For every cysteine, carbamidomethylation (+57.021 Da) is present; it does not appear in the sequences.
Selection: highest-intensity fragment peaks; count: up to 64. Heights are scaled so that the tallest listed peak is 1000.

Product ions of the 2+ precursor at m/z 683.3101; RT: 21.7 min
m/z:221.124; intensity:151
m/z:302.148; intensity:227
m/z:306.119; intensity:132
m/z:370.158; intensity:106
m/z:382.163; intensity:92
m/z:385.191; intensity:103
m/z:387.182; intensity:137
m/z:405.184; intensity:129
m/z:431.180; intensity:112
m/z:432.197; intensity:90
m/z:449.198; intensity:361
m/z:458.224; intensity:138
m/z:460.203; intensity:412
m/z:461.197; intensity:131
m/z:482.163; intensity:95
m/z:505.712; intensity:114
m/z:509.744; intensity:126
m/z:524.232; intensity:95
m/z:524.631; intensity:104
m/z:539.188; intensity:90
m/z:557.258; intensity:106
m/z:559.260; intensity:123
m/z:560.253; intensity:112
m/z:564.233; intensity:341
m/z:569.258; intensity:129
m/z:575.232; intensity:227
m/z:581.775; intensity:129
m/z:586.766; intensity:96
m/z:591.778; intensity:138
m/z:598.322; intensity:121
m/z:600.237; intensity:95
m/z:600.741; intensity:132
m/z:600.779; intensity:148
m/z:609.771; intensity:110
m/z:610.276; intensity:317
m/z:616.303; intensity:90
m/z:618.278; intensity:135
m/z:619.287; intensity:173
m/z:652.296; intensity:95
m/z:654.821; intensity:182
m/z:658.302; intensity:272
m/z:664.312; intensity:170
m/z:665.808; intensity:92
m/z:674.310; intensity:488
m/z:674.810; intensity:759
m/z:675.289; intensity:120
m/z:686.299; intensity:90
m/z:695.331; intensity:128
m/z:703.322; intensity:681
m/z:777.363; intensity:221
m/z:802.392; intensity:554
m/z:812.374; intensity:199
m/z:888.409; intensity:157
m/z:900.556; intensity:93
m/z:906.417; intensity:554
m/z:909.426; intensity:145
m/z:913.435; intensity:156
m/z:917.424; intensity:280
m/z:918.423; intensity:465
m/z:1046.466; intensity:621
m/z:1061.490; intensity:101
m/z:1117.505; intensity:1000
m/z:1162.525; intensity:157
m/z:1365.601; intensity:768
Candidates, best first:
1. FTAEDVKDPGTGE [99%]
Chemical formula: C58H88N14O24
Monoisotopic mass: 1364.6096 Da
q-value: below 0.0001
Protein match: DNA-directed RNA polymerase subunit beta' (rpoC, Q9AAU1)
Neutral mass: 1364.606 Da
Stretches of unproven order: P9-E13
What each peak is:
- b3-H2O, 302.148
- b4, 449.198
- internal-DVKD, 458.224
- y5, 460.203
- y11^2, 559.260
- b5, 564.233
- y6, 575.232
- b12-H2O^2, 600.779
- y12^2, 609.771
- precursor-H2O^2, 674.310
- precursor-NH3^2, 674.810
- y7-NH3, 686.299
- y7, 703.322
- y8, 802.392
- b8-H2O, 888.409
- b8, 906.417
- y9, 917.424
- y10, 1046.466
- y11, 1117.505

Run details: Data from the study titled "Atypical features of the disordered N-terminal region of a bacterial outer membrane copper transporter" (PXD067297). Sampled organism(s): Caulobacter vibrioides NA1000. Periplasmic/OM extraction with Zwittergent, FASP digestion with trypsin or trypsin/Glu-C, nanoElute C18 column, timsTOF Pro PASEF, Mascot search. Sample details: strain: NA1000; medium: PYE. Proteins were cut into peptides with trypsin. Data acquired on timsTOF Pro.